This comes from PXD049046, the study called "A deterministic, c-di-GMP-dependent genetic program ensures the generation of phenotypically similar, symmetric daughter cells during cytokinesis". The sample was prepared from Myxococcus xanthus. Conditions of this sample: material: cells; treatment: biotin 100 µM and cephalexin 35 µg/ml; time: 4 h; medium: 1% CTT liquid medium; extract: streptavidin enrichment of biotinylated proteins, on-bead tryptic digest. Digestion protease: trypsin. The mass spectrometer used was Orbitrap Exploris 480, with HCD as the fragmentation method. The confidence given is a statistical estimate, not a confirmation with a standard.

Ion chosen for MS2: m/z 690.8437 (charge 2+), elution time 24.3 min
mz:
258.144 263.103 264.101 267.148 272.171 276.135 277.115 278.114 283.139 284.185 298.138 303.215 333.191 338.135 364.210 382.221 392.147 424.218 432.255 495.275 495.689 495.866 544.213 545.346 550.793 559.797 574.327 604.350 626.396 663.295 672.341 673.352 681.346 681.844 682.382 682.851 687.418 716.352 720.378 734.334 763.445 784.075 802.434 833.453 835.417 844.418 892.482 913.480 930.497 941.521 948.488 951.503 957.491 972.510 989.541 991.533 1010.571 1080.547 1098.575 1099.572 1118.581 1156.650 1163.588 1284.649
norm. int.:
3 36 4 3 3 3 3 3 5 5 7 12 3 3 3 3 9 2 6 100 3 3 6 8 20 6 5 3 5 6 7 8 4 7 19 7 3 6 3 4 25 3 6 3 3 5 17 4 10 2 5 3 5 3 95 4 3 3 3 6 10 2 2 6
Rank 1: DFEPEAFIEKR
Certainty: 0.99
Could also be: nothing close
Modified residues: none | Monoisotopic mass: 1379.6721 Da | Intensity explained: 64% | Bonds covered: 7 of 10 | Precursor neutral mass: 1379.673 Da | Residues whose order the peaks leave open: D1-F2, A6-F7, K10-R11
Fragment annotation: 495.275 (y(8)^2+), 989.541 (y(8)), 263.103 (b(2)), 763.445 (y(6)), 550.793 (y(9)-H2O^2+), 892.482 (y(7)), 303.215 (y(2)), 1118.581 (y(9)), 392.147 (b(3)), 545.346 (y(4)), 298.138 (internal PEA), 681.844 (p-H2O^2+), 432.255 (y(3)), 559.797 (y(9)^2+), 972.510 (y(8)-NH3), 258.144 (internal EK), 382.221 (y(6)^2+)